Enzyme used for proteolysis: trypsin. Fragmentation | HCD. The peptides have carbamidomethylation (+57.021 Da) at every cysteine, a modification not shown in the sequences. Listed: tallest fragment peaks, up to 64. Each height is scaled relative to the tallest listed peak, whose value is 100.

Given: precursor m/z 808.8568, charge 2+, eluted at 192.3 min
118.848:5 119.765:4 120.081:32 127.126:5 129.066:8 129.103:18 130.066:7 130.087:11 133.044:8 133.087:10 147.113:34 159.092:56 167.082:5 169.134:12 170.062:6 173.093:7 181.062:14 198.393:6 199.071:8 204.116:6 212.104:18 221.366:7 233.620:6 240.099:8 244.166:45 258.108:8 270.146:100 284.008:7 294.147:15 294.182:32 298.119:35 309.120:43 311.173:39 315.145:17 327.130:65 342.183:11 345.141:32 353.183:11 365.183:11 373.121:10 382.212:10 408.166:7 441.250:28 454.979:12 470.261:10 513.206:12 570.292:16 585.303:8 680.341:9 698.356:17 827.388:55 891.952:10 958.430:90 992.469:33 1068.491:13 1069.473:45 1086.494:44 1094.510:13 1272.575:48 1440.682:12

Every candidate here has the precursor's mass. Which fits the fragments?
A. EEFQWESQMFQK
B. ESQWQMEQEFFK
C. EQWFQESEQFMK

Option B, ESQWQMEQEFFK. b and y ion matches: 1 for A, 10 for B and 2 for C.

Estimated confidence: 0.99
Peak annotations: Imm-F (120.081); y(1)-H2O (129.103); y(1)-NH3 (130.087); y(1) (147.113); Imm-W (159.092); b(2)-H2O (199.071); internal EQ-H2O (240.099); internal EQ (258.108); y(2) (294.182); internal QW (315.145); b(3)-H2O (327.130); b(3) (345.141); y(3) (441.250); b(4)-H2O (513.206); y(4) (570.292); y(5)-H2O (680.341); y(5) (698.356); y(6) (827.388); y(7) (958.430); y(8)-H2O (1068.491); y(8)-NH3 (1069.473); y(8) (1086.494); y(9) (1272.575)